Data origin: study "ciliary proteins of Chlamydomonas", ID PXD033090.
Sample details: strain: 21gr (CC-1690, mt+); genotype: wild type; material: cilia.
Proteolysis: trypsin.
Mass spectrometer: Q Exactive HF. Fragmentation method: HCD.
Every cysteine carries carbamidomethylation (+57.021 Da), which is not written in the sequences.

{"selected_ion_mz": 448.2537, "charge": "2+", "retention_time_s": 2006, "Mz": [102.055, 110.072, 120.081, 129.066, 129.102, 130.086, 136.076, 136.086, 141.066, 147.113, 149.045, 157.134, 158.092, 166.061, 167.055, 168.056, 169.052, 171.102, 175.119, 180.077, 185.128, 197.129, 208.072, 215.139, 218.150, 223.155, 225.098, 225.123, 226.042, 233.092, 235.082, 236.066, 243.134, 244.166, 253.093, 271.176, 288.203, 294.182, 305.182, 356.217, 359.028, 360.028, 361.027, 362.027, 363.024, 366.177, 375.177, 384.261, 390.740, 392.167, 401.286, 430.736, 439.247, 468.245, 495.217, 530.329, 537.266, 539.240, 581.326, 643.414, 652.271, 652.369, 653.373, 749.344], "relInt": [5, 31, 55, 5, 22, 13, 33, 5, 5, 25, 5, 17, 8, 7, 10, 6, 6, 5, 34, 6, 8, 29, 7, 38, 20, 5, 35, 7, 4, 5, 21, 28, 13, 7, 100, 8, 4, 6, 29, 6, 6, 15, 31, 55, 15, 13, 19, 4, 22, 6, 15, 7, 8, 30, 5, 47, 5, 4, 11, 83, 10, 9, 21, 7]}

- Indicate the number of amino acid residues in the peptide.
  Number of residues: 7.

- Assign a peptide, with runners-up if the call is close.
  DHLELLR
Probability: 99%
Other possibilities: none close

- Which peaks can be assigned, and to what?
  m/z 102.055: imm. E
m/z 110.072: imm. H
m/z 158.092: y1-NH3
m/z 175.119: y1
m/z 225.098: a2
m/z 235.082: b2-H2O
m/z 253.093: b2
m/z 271.176: y2-NH3
m/z 288.203: y2
m/z 356.217: int(LEL)
m/z 366.177: b3
m/z 384.261: y3-NH3
m/z 390.740: y6++
m/z 401.286: y3
m/z 439.247: prec-H2O++
m/z 495.217: b4
m/z 530.329: y4
m/z 643.414: y5

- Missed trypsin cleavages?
  No missed cleavages.

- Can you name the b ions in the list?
  b2, b3 and b4.